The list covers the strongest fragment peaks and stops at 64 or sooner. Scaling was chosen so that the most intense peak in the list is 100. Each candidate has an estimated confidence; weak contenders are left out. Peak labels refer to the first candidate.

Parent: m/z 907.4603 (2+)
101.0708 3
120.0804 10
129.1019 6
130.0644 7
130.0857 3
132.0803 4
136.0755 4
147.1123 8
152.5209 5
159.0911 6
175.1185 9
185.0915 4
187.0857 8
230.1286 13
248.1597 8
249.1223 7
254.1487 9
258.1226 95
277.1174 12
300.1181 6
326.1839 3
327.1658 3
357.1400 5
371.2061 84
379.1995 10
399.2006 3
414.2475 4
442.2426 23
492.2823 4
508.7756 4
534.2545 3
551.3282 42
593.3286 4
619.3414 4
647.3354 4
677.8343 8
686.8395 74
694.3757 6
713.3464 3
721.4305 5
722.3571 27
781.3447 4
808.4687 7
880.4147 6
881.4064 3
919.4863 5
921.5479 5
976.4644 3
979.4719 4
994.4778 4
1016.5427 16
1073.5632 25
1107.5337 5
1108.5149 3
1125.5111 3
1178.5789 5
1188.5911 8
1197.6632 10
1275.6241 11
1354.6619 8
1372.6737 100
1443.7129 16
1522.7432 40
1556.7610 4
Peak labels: 147.1123: y1, 248.1597: y2, 379.1995: y3, 492.2823: y4, 593.3286: y5, 694.3757: y6, 919.4863: y8, 1016.5427: y9, 508.7756: y9^2, 1073.5632: y10, 1188.5911: y11, 1275.6241: y12, 1372.6737: y13, 686.8395: y13^2, 1443.7129: y14, 722.3571: y14^2, 258.1226: b2, 371.2061: b3, 442.2426: b4, 129.1019: y1-H2O, 130.0857: y1-NH3, 1354.6619: y13-H2O, 677.8343: y13-H2O^2, 713.3464: y14-H2O^2, 230.1286: a2, 414.2475: a4, 185.0915: int. PS, 300.1181: int. PSD, 327.1658: int. PQT, 357.1400: int. PSDG, 101.0708: immonium Q, 159.0911: immonium W
Top candidate: AWLAPSDGPPQTTIMTK (99%)
Precursor error: -1.1 ppm
Intensity explained: 71%
Bond coverage: 14 of 16
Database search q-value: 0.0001
Precursor neutral mass: 1812.906 Da
Order not shown by the fragments: A1-W2, P10-Q11

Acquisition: The sample was prepared from Marchantia polymorpha. The sample: run type: fraction series; material: thallus with rhizoids; pooled conditions: Tak-1, Tak-2, Mpfer-1, Mpmri-1; extract: strong cation exchange fractionation; fraction: SCX fraction 7. Digestion protease: trypsin. Run on Q Exactive Plus, fragmented with HCD.